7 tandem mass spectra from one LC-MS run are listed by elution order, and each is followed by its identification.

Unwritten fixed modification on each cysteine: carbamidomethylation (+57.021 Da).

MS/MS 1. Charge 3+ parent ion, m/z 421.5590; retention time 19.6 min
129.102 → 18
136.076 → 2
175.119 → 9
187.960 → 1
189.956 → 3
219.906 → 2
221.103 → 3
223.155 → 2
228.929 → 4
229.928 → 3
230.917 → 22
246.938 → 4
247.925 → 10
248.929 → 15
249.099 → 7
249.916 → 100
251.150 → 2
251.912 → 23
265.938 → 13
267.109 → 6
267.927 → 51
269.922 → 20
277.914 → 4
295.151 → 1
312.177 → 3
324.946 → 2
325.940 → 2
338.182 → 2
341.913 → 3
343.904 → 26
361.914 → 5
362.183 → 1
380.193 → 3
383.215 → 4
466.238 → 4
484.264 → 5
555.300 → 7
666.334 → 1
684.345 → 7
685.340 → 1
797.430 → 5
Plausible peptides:
1) AKEHLEATAHR [90%]
Ions assigned:
129.102 → 18 unknown
136.076 → 2 unknown
175.119 → 9 y1
187.960 → 1 unknown
189.956 → 3 unknown
219.906 → 2 unknown
221.103 → 3 unknown
223.155 → 2 unknown
228.929 → 4 unknown
229.928 → 3 unknown
230.917 → 22 unknown
246.938 → 4 unknown
247.925 → 10 unknown
248.929 → 15 unknown
249.099 → 7 unknown
249.916 → 100 unknown
251.150 → 2 unknown
251.912 → 23 unknown
265.938 → 13 unknown
267.109 → 6 unknown
267.927 → 51 unknown
269.922 → 20 unknown
277.914 → 4 unknown
295.151 → 1 y2-NH3
312.177 → 3 y2
324.946 → 2 unknown
325.940 → 2 unknown
338.182 → 2 unknown
341.913 → 3 unknown
343.904 → 26 unknown
361.914 → 5 unknown
362.183 → 1 unknown
380.193 → 3 unknown
383.215 → 4 y3
466.238 → 4 b4
484.264 → 5 y4
555.300 → 7 y5
666.334 → 1 y6-H2O
684.345 → 7 y6
685.340 → 1 unknown
797.430 → 5 y7

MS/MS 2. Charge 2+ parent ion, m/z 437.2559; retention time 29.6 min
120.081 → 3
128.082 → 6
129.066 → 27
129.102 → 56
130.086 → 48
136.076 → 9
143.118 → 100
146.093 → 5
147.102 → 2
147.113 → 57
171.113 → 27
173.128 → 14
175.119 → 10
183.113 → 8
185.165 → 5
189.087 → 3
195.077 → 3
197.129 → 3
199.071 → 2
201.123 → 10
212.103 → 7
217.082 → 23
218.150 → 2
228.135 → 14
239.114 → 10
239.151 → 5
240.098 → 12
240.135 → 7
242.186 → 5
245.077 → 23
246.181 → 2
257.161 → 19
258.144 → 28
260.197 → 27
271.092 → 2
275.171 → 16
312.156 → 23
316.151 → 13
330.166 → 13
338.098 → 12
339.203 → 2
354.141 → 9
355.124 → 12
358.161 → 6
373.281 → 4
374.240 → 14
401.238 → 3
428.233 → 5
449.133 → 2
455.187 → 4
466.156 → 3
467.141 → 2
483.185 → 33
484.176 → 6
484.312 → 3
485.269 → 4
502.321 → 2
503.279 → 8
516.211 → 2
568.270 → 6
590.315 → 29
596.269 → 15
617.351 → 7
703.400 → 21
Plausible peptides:
1) AVISEVQK [99%]
Ions assigned:
120.081 → 3 unknown
128.082 → 6 unknown
129.066 → 27 unknown
129.102 → 56 y1-H2O
130.086 → 48 y1-NH3
136.076 → 9 unknown
143.118 → 100 a2
146.093 → 5 unknown
147.102 → 2 unknown
147.113 → 57 y1
171.113 → 27 b2
173.128 → 14 internal IS-CO
175.119 → 10 unknown
183.113 → 8 internal IS-H2O
185.165 → 5 unknown
189.087 → 3 internal SE-CO
195.077 → 3 unknown
197.129 → 3 unknown
199.071 → 2 internal SE-H2O
201.123 → 10 internal IS
212.103 → 7 unknown
217.082 → 23 internal SE
218.150 → 2 unknown
228.135 → 14 internal VQ
239.114 → 10 unknown
239.151 → 5 unknown
240.098 → 12 unknown
240.135 → 7 unknown
242.186 → 5 unknown
245.077 → 23 unknown
246.181 → 2 unknown
257.161 → 19 y2-H2O
258.144 → 28 y2-NH3
260.197 → 27 unknown
271.092 → 2 unknown
275.171 → 16 y2
312.156 → 23 internal ISE-H2O
316.151 → 13 internal SEV
330.166 → 13 internal ISE
338.098 → 12 unknown
339.203 → 2 unknown
354.141 → 9 unknown
355.124 → 12 unknown
358.161 → 6 unknown
373.281 → 4 unknown
374.240 → 14 y3
401.238 → 3 unknown
428.233 → 5 unknown
449.133 → 2 unknown
455.187 → 4 unknown
466.156 → 3 unknown
467.141 → 2 unknown
483.185 → 33 unknown
484.176 → 6 unknown
484.312 → 3 unknown
485.269 → 4 y4-H2O
502.321 → 2 unknown
503.279 → 8 y4
516.211 → 2 unknown
568.270 → 6 unknown
590.315 → 29 y5
596.269 → 15 unknown
617.351 → 7 unknown
703.400 → 21 y6

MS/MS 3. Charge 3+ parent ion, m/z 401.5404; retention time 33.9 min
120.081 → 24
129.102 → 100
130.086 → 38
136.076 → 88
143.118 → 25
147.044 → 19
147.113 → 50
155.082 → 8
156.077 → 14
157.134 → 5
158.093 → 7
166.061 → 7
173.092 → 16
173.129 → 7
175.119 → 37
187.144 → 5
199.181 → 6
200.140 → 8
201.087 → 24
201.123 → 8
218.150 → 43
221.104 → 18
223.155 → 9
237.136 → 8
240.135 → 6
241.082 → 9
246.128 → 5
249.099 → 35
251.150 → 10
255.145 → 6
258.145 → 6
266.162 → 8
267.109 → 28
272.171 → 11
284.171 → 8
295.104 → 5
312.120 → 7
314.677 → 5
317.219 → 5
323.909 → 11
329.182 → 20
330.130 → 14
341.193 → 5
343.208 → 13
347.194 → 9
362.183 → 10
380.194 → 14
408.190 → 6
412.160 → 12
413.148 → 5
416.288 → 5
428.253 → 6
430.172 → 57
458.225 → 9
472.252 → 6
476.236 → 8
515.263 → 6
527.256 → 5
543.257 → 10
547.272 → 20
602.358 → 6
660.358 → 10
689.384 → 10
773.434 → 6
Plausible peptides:
1) YEHLIAEEAK [99%]
Ions assigned:
120.081 → 24 unknown
129.102 → 100 y1-H2O
130.086 → 38 y1-NH3
136.076 → 88 imm(Y)
143.118 → 25 unknown
147.044 → 19 unknown
147.113 → 50 y1
155.082 → 8 unknown
156.077 → 14 unknown
157.134 → 5 unknown
158.093 → 7 unknown
166.061 → 7 unknown
173.092 → 16 unknown
173.129 → 7 unknown
175.119 → 37 unknown
187.144 → 5 unknown
199.181 → 6 unknown
200.140 → 8 y2-H2O
201.087 → 24 unknown
201.123 → 8 y2-NH3
218.150 → 43 y2
221.104 → 18 unknown
223.155 → 9 unknown
237.136 → 8 unknown
240.135 → 6 unknown
241.082 → 9 unknown
246.128 → 5 unknown
249.099 → 35 unknown
251.150 → 10 unknown
255.145 → 6 unknown
258.145 → 6 unknown
266.162 → 8 unknown
267.109 → 28 unknown
272.171 → 11 unknown
284.171 → 8 unknown
295.104 → 5 unknown
312.120 → 7 internal AEE-H2O
314.677 → 5 unknown
317.219 → 5 unknown
323.909 → 11 unknown
329.182 → 20 y3-H2O
330.130 → 14 internal AEE
341.193 → 5 unknown
343.208 → 13 unknown
347.194 → 9 y3
362.183 → 10 internal EHL-H2O
380.194 → 14 internal EHL
408.190 → 6 unknown
412.160 → 12 b3-H2O
413.148 → 5 unknown
416.288 → 5 unknown
428.253 → 6 unknown
430.172 → 57 b3
458.225 → 9 y4-H2O
472.252 → 6 unknown
476.236 → 8 y4
515.263 → 6 a4
527.256 → 5 unknown
543.257 → 10 b4
547.272 → 20 y5
602.358 → 6 unknown
660.358 → 10 y6
689.384 → 10 unknown
773.434 → 6 y7

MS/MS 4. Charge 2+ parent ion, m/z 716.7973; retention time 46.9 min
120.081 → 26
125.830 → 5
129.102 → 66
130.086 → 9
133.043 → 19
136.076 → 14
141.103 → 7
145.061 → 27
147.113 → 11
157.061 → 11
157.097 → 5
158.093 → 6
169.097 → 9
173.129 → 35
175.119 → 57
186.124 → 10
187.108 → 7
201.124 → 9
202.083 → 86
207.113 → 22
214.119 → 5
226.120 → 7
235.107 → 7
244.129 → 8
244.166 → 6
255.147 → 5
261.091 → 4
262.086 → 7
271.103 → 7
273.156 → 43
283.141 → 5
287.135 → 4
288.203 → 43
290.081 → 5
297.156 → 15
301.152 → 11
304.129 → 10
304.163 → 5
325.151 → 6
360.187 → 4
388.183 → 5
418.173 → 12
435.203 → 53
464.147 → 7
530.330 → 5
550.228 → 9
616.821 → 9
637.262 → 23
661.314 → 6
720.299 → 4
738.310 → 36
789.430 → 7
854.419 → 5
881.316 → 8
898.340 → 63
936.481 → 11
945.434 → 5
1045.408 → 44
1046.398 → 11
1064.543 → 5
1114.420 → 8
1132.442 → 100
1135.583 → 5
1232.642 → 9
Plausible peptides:
1) SGGVSFCTSDMER [99%]
Ions assigned:
120.081 → 26 imm(F)
125.830 → 5 unknown
129.102 → 66 internal GV-CO
130.086 → 9 unknown
133.043 → 19 imm(C(cam))
136.076 → 14 unknown
141.103 → 7 unknown
145.061 → 27 b2
147.113 → 11 unknown
157.061 → 11 unknown
157.097 → 5 internal GV
158.093 → 6 y1-NH3
169.097 → 9 internal VS-H2O
173.129 → 35 unknown
175.119 → 57 y1
186.124 → 10 unknown
187.108 → 7 internal VS
201.124 → 9 unknown
202.083 → 86 b3
207.113 → 22 internal SF-CO
214.119 → 5 internal GGV
226.120 → 7 internal GVS-H2O
235.107 → 7 internal SF
244.129 → 8 internal GVS
244.166 → 6 unknown
255.147 → 5 unknown
261.091 → 4 internal ME
262.086 → 7 internal CT
271.103 → 7 unknown
273.156 → 43 a4
283.141 → 5 b4-H2O
287.135 → 4 y2-NH3
288.203 → 43 unknown
290.081 → 5 unknown
297.156 → 15 unknown
301.152 → 11 b4
304.129 → 10 unknown
304.163 → 5 y2
325.151 → 6 unknown
360.187 → 4 a5
388.183 → 5 b5
418.173 → 12 y3-NH3
435.203 → 53 y3
464.147 → 7 internal CTSD
530.330 → 5 unknown
550.228 → 9 y4
616.821 → 9 unknown
637.262 → 23 y5
661.314 → 6 unknown
720.299 → 4 y6-H2O
738.310 → 36 y6
789.430 → 7 unknown
854.419 → 5 unknown
881.316 → 8 y7-NH3
898.340 → 63 y7
936.481 → 11 unknown
945.434 → 5 unknown
1045.408 → 44 y8
1046.398 → 11 unknown
1064.543 → 5 unknown
1114.420 → 8 unknown
1132.442 → 100 y9
1135.583 → 5 unknown
1232.642 → 9 unknown
Looks chimeric with: SLPAQFKEEDIR, 2+, precursor 716.88. Ions: 201.124 b2 | 288.203 y2 | 661.314 y5 | 936.481 y7 | 1064.543 y8 | 1135.583 y9

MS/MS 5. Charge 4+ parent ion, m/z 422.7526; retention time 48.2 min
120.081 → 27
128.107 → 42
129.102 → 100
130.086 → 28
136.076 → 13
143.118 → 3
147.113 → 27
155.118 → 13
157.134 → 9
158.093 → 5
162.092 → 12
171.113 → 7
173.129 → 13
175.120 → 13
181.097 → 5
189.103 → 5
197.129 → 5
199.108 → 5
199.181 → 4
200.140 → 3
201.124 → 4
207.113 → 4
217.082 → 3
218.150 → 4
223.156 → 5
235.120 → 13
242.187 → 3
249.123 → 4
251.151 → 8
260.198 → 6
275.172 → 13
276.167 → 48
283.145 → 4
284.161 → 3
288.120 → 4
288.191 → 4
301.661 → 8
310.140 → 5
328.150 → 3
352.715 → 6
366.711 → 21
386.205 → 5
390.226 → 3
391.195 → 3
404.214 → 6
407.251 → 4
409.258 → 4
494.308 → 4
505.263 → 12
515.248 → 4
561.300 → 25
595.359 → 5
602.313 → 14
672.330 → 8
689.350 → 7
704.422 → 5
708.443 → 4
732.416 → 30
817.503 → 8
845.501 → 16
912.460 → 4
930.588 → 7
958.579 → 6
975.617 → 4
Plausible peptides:
1) HLRPVELLKPTEGAK [99%]
Ions assigned:
120.081 → 27 unknown
128.107 → 42 unknown
129.102 → 100 y1-H2O
130.086 → 28 y1-NH3
136.076 → 13 unknown
143.118 → 3 unknown
147.113 → 27 y1
155.118 → 13 unknown
157.134 → 9 unknown
158.093 → 5 unknown
162.092 → 12 unknown
171.113 → 7 unknown
173.129 → 13 unknown
175.120 → 13 unknown
181.097 → 5 unknown
189.103 → 5 unknown
197.129 → 5 unknown
199.108 → 5 unknown
199.181 → 4 unknown
200.140 → 3 y2-H2O
201.124 → 4 y2-NH3
207.113 → 4 unknown
217.082 → 3 unknown
218.150 → 4 y2
223.156 → 5 a2
235.120 → 13 unknown
242.187 → 3 unknown
249.123 → 4 unknown
251.151 → 8 b2
260.198 → 6 unknown
275.172 → 13 y3
276.167 → 48 unknown
283.145 → 4 unknown
284.161 → 3 unknown
288.120 → 4 internal TEG
288.191 → 4 unknown
301.661 → 8 y6^2
310.140 → 5 internal PTE-H2O
328.150 → 3 internal PTE
352.715 → 6 unknown
366.711 → 21 b6^2
386.205 → 5 y4-H2O
390.226 → 3 b3-NH3
391.195 → 3 unknown
404.214 → 6 y4
407.251 → 4 b3
409.258 → 4 unknown
494.308 → 4 unknown
505.263 → 12 y5
515.248 → 4 unknown
561.300 → 25 unknown
595.359 → 5 unknown
602.313 → 14 y6
672.330 → 8 unknown
689.350 → 7 unknown
704.422 → 5 a6
708.443 → 4 unknown
732.416 → 30 b6
817.503 → 8 a7
845.501 → 16 b7
912.460 → 4 unknown
930.588 → 7 a8
958.579 → 6 b8
975.617 → 4 unknown

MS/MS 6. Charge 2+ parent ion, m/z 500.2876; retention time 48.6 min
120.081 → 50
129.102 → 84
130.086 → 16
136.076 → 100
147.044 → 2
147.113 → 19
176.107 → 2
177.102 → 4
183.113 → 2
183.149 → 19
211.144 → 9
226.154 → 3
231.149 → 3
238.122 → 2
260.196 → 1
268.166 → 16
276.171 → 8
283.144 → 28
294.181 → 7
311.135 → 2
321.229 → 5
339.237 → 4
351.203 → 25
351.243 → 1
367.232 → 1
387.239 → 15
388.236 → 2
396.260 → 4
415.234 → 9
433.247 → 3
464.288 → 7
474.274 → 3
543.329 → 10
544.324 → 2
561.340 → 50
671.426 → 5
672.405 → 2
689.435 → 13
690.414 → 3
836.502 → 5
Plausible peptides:
1) YFKPIGFK [99%]
Ions assigned:
120.081 → 50 imm(F)
129.102 → 84 y1-H2O
130.086 → 16 y1-NH3
136.076 → 100 imm(Y)
147.044 → 2 unknown
147.113 → 19 y1
176.107 → 2 unknown
177.102 → 4 unknown
183.113 → 2 unknown
183.149 → 19 internal PI-CO
211.144 → 9 internal PI
226.154 → 3 internal KP
231.149 → 3 unknown
238.122 → 2 unknown
260.196 → 1 unknown
268.166 → 16 internal PIG
276.171 → 8 y2-H2O
283.144 → 28 a2
294.181 → 7 y2
311.135 → 2 unknown
321.229 → 5 unknown
339.237 → 4 internal KPI
351.203 → 25 y3
351.243 → 1 unknown
367.232 → 1 unknown
387.239 → 15 unknown
388.236 → 2 unknown
396.260 → 4 internal KPIG
415.234 → 9 internal PIGF
433.247 → 3 unknown
464.288 → 7 y4
474.274 → 3 unknown
543.329 → 10 unknown
544.324 → 2 unknown
561.340 → 50 y5
671.426 → 5 unknown
672.405 → 2 y6-NH3
689.435 → 13 y6
690.414 → 3 unknown
836.502 → 5 y7

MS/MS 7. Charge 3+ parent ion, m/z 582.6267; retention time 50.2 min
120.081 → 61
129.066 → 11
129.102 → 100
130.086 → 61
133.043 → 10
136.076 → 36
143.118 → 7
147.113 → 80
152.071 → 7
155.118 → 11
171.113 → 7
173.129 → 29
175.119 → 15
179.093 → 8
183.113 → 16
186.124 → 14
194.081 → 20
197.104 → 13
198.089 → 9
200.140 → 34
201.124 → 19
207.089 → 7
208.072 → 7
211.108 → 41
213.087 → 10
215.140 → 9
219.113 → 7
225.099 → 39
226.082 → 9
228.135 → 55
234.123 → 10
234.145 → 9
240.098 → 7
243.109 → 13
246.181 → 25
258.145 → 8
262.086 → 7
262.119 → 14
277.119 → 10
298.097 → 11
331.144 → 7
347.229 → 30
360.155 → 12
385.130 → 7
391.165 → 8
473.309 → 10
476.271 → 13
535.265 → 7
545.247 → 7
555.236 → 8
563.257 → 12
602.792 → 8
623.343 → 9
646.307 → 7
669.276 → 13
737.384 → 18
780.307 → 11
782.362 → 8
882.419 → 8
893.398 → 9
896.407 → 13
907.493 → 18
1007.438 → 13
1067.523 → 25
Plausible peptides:
1) VQNLSHCGINFETVK [99%]
Ions assigned:
120.081 → 61 imm(F)
129.066 → 11 unknown
129.102 → 100 y1-H2O
130.086 → 61 y1-NH3
133.043 → 10 imm(C(cam))
136.076 → 36 unknown
143.118 → 7 internal GI-CO
147.113 → 80 y1
152.071 → 7 unknown
155.118 → 11 unknown
171.113 → 7 internal GI
173.129 → 29 internal LS-CO
175.119 → 15 unknown
179.093 → 8 unknown
183.113 → 16 internal LS-H2O
186.124 → 14 unknown
194.081 → 20 unknown
197.104 → 13 internal SH-CO
198.089 → 9 unknown
200.140 → 34 a2
201.124 → 19 internal LS
207.089 → 7 internal SH-H2O
208.072 → 7 unknown
211.108 → 41 b2-NH3
213.087 → 10 unknown
215.140 → 9 unknown
219.113 → 7 unknown
225.099 → 39 internal SH
226.082 → 9 unknown
228.135 → 55 b2
234.123 → 10 internal NF-CO
234.145 → 9 unknown
240.098 → 7 unknown
243.109 → 13 internal QN
246.181 → 25 y2
258.145 → 8 unknown
262.086 → 7 unknown
262.119 → 14 internal NF
277.119 → 10 internal FE
298.097 → 11 internal HC
331.144 → 7 internal CGI
347.229 → 30 y3
360.155 → 12 unknown
385.130 → 7 internal SHC
391.165 → 8 unknown
473.309 → 10 unknown
476.271 → 13 y4
535.265 → 7 unknown
545.247 → 7 unknown
555.236 → 8 unknown
563.257 → 12 unknown
602.792 → 8 y10^2
623.343 → 9 y5
646.307 → 7 y11^2
669.276 → 13 unknown
737.384 → 18 y6
780.307 → 11 unknown
782.362 → 8 unknown
882.419 → 8 unknown
893.398 → 9 unknown
896.407 → 13 b8
907.493 → 18 y8
1007.438 → 13 unknown
1067.523 → 25 y9

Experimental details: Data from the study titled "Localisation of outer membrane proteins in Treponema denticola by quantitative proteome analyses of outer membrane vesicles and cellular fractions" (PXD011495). The sample was sourced from Treponema denticola ATCC 35405. Experimental condition: strain: ATCC 35405. Proteolysis was carried out with trypsin. Fragmentation by HCD; spectra measured on Q Exactive.